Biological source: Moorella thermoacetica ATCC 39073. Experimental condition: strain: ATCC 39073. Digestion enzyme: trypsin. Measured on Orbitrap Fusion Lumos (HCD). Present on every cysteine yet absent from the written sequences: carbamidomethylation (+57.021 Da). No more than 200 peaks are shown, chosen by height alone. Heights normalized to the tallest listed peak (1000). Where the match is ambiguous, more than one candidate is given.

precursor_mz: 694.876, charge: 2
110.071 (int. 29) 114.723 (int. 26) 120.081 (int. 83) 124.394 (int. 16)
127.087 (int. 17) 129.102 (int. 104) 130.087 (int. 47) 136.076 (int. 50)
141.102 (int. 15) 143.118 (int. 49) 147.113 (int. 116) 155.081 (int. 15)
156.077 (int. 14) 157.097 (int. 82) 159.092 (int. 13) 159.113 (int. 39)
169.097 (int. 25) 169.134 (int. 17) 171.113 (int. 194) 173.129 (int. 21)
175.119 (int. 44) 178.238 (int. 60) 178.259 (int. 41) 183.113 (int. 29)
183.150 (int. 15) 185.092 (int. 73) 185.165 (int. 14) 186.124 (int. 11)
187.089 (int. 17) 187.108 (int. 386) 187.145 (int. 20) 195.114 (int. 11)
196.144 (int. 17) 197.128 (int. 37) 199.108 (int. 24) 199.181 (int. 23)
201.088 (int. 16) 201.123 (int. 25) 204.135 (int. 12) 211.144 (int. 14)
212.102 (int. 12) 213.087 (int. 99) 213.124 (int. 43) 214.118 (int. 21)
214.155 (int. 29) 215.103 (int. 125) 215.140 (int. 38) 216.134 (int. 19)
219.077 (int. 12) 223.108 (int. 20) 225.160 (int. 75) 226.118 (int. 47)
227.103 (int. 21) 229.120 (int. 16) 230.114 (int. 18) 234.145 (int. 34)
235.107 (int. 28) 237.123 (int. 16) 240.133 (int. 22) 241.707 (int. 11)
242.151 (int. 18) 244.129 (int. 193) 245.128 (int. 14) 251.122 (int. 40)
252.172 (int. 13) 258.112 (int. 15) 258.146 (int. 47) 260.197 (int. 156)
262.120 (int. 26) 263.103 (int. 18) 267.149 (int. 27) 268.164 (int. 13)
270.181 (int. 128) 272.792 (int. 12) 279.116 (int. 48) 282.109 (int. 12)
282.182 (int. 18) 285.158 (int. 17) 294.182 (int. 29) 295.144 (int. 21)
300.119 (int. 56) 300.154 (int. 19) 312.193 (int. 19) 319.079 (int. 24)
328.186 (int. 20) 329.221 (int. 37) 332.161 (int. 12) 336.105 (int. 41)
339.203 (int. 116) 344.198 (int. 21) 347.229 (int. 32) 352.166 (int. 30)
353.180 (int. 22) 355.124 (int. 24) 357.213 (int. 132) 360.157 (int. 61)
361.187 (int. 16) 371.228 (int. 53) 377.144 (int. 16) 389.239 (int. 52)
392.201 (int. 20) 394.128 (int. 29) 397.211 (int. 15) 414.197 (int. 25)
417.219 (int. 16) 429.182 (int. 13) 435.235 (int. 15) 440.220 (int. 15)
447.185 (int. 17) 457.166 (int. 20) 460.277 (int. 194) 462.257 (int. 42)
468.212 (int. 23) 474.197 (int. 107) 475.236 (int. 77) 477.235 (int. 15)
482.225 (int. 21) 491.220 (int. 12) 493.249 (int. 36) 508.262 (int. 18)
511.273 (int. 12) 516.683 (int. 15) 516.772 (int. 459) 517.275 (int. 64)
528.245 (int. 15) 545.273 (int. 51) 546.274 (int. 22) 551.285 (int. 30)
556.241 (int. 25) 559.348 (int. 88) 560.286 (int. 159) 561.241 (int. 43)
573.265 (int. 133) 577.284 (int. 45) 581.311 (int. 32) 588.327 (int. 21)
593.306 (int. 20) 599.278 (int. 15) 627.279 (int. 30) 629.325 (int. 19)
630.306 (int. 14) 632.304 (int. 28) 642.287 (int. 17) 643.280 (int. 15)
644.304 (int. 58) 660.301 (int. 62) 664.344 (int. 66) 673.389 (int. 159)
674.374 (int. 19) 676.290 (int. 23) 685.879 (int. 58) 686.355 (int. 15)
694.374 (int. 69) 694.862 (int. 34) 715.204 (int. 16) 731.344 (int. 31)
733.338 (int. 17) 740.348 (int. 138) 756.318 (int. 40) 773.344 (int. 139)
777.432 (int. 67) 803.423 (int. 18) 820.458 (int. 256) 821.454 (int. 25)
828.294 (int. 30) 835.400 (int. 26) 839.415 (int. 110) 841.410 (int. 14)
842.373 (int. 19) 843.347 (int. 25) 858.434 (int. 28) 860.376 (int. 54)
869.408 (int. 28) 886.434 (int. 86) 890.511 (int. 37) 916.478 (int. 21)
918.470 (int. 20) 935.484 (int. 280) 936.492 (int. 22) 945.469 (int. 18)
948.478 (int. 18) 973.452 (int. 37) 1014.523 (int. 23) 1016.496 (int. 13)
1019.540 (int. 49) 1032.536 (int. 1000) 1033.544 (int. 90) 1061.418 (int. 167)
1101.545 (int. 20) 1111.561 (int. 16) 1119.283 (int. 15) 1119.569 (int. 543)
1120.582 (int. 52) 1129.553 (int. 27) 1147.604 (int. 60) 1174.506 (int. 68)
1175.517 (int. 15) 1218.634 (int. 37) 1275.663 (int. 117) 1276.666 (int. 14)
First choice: LGVSPDFNVAELK
ID confidence: firm
Formula: C63H101N15O20; Share of listed intensity explained: 61%; Backbone bonds with an ion: 12 of 12
Peaks accounted for: 147.11 (y1 +K), 260.20 (y2 +L), 389.24 (y3 +E), 460.28 (y4 +A), 559.35 (y5 +V), 673.39 (y6 +N), 820.46 (y7 +F), 935.48 (y8 +D), 1032.54 (y9 +P), 516.77 (y9^2), 1119.57 (y10 +S), 560.29 (y10^2), 1218.63 (y11 +V), 1275.66 (y12 +G), 171.11 (b2 +LG), 270.18 (b3 +V), 357.21 (b4 +S), 1129.55 (b11), 129.10 (y1-H2O), 130.09 (y1-NH3), 371.23 (y3-H2O), 803.42 (y7-NH3), 1014.52 (y9-H2O), 508.26 (y9-NH3^2), 629.33 (y12-H2O^2), 252.17 (b3-H2O), 339.20 (b4-H2O), 551.29 (b6-H2O), 143.12 (a2), 329.22 (a4), 686.36 (prec-NH3^2), 157.10 (internal GV), 159.11 (internal VS-CO), 169.10 (internal VS-H2O), 185.09 (internal SP), 186.12 (internal NV-CO), 187.11 (internal VS), 201.09 (internal AE), 213.09 (internal PD), 214.12 (internal NV), 226.12 (internal GVS-H2O), 235.11 (internal DF-CO), 244.13 (internal GVS), 262.12 (internal FN), 263.10 (internal DF), 282.11 (internal SPD-H2O), 285.16 (internal NVA), 300.12 (internal SPD), 300.15 (internal VAE), 360.16 (internal PDF), 361.19 (internal FNV), 377.14 (internal DFN), 414.20 (internal NVAE), 447.19 (internal SPDF), 474.20 (internal PDFN), 573.27 (internal PDFNV), 644.30 (internal PDFNVA), 120.08 (F immonium), 517.28 (y9^2 iso1), 821.45 (y7 iso1), 936.49 (y8 iso1), 1033.54 (y9 iso1), 1120.58 (y10 iso1), 1276.67 (y12 iso1)